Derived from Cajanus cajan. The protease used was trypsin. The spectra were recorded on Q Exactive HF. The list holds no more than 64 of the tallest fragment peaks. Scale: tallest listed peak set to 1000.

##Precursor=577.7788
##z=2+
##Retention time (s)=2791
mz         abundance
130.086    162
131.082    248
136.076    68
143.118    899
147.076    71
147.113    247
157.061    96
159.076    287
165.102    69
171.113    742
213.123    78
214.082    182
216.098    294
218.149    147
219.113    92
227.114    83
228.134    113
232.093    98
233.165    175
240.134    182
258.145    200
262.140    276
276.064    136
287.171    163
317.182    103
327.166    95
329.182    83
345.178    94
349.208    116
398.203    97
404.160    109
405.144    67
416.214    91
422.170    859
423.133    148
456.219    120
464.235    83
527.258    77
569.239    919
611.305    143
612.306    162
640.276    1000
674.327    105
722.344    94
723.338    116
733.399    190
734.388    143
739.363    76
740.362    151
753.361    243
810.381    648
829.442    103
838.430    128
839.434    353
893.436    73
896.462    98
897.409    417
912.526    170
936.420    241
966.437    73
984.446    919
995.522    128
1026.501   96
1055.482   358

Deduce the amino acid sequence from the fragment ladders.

Since the precursor at m/z 577.7788 has charge 2+, its neutral mass is 1153.543 Da.

y series, read from the C-terminus, starting from water plus a proton (19.018):
y1 147.113: +128.095 = K
y2 262.140: +115.027 = D
y3 422.170: +160.030 = C(+57.02)
y4 569.239: +147.069 = F
y5 640.276: +71.037 = A
y6 753.361: +113.085 = L/I
y7 810.381: +57.020 = G
y8 897.409: +87.028 = S
y9 984.446: +87.037 = S
y10 1055.482: +71.036 = A
Going from the last y ion to the whole peptide (MH+): 99.07 = V

Start at 1.007 (a proton) and follow the b series from the N-terminus:
b2 171.113: +170.106 = perhaps A + V, or G + L/I (order unknown)
b3 258.145: +87.032 = S
b4 345.178: +87.033 = S

Sequence matched: VASSGLAFC[Carbamidomethyl]DK (theoretical mass 1153.544 Da). The steps do not tell L from I, so the letters chosen there are not shown by the ladders.

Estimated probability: 99%
Peak annotations: 130.086 is y1-NH3; 143.118 is a2; 147.113 is y1; 171.113 is b2; 214.082 is int SSG-H2O; 219.113 is int AF; 232.093 is int SSG; 240.134 is b3-H2O; 258.145 is b3; 262.140 is y2; 276.064 is int C[Carbamidomethyl]D; 317.182 is a4; 327.166 is b4-H2O; 329.182 is int SGLA; 345.178 is b4; 404.160 is y3-H2O; 405.144 is y3-NH3; 422.170 is y3; 423.133 is int FC[Carbamidomethyl]D; 569.239 is y4; 640.276 is y5; 753.361 is y6; 810.381 is y7; 897.409 is y8; 966.437 is y9-H2O; 984.446 is y9; 1055.482 is y10
Probably mixed in: SAGVVQFDTTK [z=2] - 159.076 is b2; 216.098 is b3; 349.208 is y3; 464.235 is y4; 611.305 is y5; 739.363 is y6; 838.430 is y7